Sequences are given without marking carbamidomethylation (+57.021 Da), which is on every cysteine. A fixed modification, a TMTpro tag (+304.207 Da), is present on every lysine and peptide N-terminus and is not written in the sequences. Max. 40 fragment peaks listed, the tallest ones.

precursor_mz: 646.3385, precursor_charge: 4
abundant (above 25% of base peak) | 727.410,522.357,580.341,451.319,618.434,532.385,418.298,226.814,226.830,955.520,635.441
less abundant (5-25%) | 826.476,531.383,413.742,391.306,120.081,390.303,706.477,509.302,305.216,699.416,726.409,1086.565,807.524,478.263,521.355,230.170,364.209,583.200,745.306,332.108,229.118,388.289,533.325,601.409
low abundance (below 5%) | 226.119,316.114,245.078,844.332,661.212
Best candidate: GFAFVEMSTDDEAATAIAK (very strong, 99%)
Modified residues: only the fixed ones
Molecular formula: C102[13C]14H182N22[15N]4O37S
Precursor error: +0.7 ppm
Explained intensity: 58%
Bond coverage: 11 of 18
From protein: Putative RNA-binding protein (rbpA, Q6MN64)
Residues: 45-63
Order not shown by the fragments: G1-F2, S8-A14
Peak identities: 120.081 (imm. F) | 229.118 (internal VE) | 245.078 (internal DE) | 305.216 (whole tag) | 316.114 (internal DEA) | 332.108 (internal TDD) | 451.319 (y1) | 509.302 (b2) | 522.357 (y2) | 580.341 (b3) | 635.441 (y3) | 699.416 (a4) | 706.477 (y4) | 727.410 (b4) | 807.524 (y5) | 826.476 (b5) | 955.520 (b6) | 1086.565 (b7)

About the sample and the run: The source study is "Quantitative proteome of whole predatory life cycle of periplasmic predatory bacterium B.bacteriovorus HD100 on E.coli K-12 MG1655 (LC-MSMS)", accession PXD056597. Taxonomy: Bdellovibrio bacteriovorus HD100. Sample details: strain: HD100 and K-12 MG1655; material: cell pellet; genotype: wild type; medium: Ca/HEPES buffer. Cleavage enzyme: trypsin. The instrument in this experiment was Orbitrap Fusion Lumos.